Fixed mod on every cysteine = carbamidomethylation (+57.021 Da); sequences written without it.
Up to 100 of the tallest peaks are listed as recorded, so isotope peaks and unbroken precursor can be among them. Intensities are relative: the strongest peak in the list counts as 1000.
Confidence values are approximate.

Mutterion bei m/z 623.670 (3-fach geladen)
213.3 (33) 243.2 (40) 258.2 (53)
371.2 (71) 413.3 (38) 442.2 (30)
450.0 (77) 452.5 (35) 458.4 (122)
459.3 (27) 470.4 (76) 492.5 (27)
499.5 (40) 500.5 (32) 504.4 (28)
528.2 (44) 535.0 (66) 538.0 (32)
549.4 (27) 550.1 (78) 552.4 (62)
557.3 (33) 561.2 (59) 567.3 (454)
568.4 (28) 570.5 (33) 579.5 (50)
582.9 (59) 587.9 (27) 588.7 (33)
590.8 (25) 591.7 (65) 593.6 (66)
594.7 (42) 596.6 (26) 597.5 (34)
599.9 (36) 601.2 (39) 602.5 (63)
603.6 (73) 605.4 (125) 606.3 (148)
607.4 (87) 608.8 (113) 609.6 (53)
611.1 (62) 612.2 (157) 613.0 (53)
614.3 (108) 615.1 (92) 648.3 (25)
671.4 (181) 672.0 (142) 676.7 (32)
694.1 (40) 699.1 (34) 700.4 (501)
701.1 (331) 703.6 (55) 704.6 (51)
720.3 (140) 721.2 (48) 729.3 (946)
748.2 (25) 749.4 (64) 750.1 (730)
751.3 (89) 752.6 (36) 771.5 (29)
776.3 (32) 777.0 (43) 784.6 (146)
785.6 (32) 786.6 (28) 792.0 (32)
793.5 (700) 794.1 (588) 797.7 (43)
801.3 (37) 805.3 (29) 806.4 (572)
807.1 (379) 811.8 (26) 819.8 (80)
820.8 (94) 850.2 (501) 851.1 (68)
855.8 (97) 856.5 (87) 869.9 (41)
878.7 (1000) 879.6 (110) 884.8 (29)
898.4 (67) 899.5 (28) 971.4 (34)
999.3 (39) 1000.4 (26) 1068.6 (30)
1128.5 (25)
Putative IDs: {"LGLEDCLAVFGHVPITK": "confident, 99%"}
Chemical formula: C85H137N21O24S; Backbone bonds with an ion: 9 of 16; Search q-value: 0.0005; From protein: Uncharacterized protein YDR476C (YDR476C, Q03362); Position in protein: 15-31; Protein's organism: Saccharomyces cerevisiae; Measured neutral mass: 1867.988 Da; Order not shown by the fragments: C6-L7, A8-V9, F10-H12, P14-K17
Peak annotations: 413.3 is b(4); 458.4 is y(4); 459.3 is y(4) isotope; 528.2 is b(5); 557.3 is y(5); 567.3 is y(15)³⁺; 671.4 is y(12)²⁺; 720.3 is y(13)-H2O²⁺ or y(13)-NH3²⁺; 729.3 is y(13)²⁺; 784.6 is y(14)-H2O²⁺; 793.5 is y(14)²⁺; 801.3 is b(7); 850.2 is y(15)²⁺; 878.7 is y(16)²⁺; 898.4 is y(8); 899.5 is y(8) isotope; 971.4 is b(9); 1068.6 is y(10)

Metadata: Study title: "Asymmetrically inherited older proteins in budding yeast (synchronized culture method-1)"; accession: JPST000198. Taxonomy: Saccharomyces cerevisiae. The proteins underwent trypsin digestion. Acquisition instrument: LTQ Orbitrap. Fragment tolerance: 0.5 m/z.